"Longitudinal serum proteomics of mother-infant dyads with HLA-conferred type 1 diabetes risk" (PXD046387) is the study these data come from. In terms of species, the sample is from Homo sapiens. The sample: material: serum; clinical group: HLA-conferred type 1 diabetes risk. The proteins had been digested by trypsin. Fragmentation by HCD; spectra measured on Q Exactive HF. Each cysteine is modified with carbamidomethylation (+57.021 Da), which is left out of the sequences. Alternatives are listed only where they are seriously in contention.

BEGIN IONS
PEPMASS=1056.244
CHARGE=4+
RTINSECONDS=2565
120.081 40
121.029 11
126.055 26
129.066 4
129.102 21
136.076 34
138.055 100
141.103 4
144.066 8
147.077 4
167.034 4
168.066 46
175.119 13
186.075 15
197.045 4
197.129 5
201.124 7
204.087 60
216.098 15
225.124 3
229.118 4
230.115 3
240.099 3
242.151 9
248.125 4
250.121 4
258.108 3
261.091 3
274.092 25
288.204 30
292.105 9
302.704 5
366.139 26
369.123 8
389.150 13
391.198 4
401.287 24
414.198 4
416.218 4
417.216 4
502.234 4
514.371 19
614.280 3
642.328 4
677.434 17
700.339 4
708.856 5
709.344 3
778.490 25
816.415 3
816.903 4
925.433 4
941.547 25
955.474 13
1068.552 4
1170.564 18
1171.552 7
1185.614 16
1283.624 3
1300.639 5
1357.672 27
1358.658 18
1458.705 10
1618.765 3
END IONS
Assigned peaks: y1 (175.119), y2 (288.204), y3 (401.287), y4 (514.371), y5 (677.434), y6 (778.490), y7 (941.547), y9 (1185.614), y10 (1300.639), y11 (1357.672), y12 (1458.705), b2 (216.098), b4 (414.198), b11 (1170.564), b9-NH3 (925.433), int. MEQ (389.150), int. NYL (391.198), int. LMEQ (502.234), int. PTGTQE (614.280), Y immonium (136.076)
Best candidate: TNPTGTQELLDIANYLMEQIQDDCTGDEDYTYLILR, 90%
Modified residues: only the fixed ones | Share of listed intensity explained: 36% | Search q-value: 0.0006 | Source protein: Apolipoprotein B-100 (APOB, P04114) | Measured neutral mass: 4220.947 Da | Order not shown by the fragments: T1-N2, P3-T4, G5-D11, I12-C24, E28-D29